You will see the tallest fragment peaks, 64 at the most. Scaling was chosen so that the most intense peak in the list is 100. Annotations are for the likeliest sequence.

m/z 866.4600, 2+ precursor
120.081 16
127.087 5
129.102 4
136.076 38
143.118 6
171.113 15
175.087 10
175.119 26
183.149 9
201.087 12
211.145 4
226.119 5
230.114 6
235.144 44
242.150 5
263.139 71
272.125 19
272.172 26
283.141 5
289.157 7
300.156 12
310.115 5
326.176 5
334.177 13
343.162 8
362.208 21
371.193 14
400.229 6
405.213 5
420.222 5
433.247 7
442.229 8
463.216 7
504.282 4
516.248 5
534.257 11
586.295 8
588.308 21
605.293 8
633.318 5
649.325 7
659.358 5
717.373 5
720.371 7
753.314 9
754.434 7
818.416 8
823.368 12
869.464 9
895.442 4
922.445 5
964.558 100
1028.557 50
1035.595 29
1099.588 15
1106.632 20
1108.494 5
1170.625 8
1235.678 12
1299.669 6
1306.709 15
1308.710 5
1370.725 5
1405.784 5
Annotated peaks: 175.119 -> y1 | 272.172 -> y2 | 400.229 -> y3 | 717.373 -> y6 | 818.416 -> y7 | 1028.557 -> y9 | 1099.588 -> y10 | 1170.625 -> y11 | 1299.669 -> y12 | 1370.725 -> y13 | 263.139 -> b2 | 362.208 -> b3 | 433.247 -> b4 | 633.318 -> b6 | 964.558 -> y9-CH4SO | 1035.595 -> y10-CH4SO | 1106.632 -> y11-CH4SO | 1235.678 -> y12-CH4SO | 1306.709 -> y13-CH4SO | 1405.784 -> y14-CH4SO | 235.144 -> a2 | 272.125 -> int(AEA) | 300.156 -> int(VAE) | 334.177 -> int(YVA) | 343.162 -> int(AEAA) | 371.193 -> int(VAEA) | 463.216 -> int(YVAE) | 516.248 -> int(PITGM[+15.9949]) | 136.076 -> Imm-Y
Top hit: VYVAEAAPITGM[+15.9949]LQPR
Estimated probability: 99%
Elemental formula: C77H126N20O23S
Precursor mass error: +1.7 ppm
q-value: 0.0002
Source protein: Prolyl endopeptidase (PTSG_05063, F2U9E8)
Residues whose order the peaks leave open: V1-Y2, P8-I9, G11-L13

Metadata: Digestion: trypsin.